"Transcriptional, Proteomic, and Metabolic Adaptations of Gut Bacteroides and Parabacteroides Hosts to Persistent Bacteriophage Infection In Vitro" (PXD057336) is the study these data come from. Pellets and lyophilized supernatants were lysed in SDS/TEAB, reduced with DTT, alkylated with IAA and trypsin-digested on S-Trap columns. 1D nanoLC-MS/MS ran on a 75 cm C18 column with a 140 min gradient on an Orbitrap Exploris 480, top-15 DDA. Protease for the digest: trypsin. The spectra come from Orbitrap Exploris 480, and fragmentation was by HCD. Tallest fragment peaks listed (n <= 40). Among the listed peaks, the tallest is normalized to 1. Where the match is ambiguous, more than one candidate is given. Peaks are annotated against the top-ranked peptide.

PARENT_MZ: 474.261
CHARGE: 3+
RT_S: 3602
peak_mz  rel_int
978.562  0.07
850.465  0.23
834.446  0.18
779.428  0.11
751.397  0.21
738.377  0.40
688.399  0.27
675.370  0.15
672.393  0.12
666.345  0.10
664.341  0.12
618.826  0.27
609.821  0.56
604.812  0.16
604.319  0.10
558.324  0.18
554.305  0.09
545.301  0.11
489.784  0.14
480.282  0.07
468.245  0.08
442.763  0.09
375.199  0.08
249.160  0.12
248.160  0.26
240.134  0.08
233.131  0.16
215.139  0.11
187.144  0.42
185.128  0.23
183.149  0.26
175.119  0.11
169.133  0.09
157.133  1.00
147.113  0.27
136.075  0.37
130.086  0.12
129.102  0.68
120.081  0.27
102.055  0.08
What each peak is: Imm-E 102.06; Imm-F 120.08; y1-H2O 129.10; y1-NH3 130.09; y1 147.11; a2 157.13; b2 185.13; IT-CO internal 187.14; IT internal 215.14; y2 248.16; NFI internal 375.20; y8++ 489.78; y9-H2O++ 545.30; y9++ 554.31; y10-H2O++ 609.82; y10++ 618.83; y11++ 675.37; y6 751.40; y7 850.47; y8 978.56
First choice: ALEEKVENFITK
Reliability: 0.99
Modifications: none | Calculated mass: 1419.7609 Da | Explained intensity: 63% | Bonds covered: 8 of 11 | Precursor neutral mass: 1419.761 Da